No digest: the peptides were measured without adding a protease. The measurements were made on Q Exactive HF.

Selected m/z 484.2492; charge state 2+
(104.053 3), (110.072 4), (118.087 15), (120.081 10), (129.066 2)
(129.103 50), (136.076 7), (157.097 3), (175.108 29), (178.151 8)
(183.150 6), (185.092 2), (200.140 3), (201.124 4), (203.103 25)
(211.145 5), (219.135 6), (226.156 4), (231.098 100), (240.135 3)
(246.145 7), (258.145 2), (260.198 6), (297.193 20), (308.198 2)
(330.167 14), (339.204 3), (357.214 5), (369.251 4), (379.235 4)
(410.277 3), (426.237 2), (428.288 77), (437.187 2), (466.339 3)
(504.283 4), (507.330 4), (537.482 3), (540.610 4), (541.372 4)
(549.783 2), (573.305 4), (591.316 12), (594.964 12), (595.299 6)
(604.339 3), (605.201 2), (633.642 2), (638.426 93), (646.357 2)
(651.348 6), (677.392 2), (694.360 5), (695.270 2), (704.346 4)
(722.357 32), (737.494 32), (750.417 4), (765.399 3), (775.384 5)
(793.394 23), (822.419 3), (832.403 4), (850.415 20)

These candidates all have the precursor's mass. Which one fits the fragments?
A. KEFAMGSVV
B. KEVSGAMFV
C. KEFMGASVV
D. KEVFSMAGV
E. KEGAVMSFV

D
A count of matched b and y ions gives 3 for A, 4 for B, 3 for C, 10 for D and 3 for E.

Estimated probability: 0.99
Peak annotations: 104.053 [imm. M] | 118.087 [y1] | 120.081 [imm. F] | 157.097 [y2-H2O] | 175.108 [y2] | 240.135 [b2-H2O] | 246.145 [y3] | 258.145 [b2] | 339.204 [b3-H2O] | 357.214 [b3] | 437.187 [internal FSMA] | 504.283 [b4] | 573.305 [b5-H2O] | 591.316 [b5] | 694.360 [a6] | 704.346 [b6-H2O] | 722.357 [b6] | 765.399 [a7] | 775.384 [b7-H2O] | 793.394 [b7] | 822.419 [a8] | 832.403 [b8-H2O] | 850.415 [b8]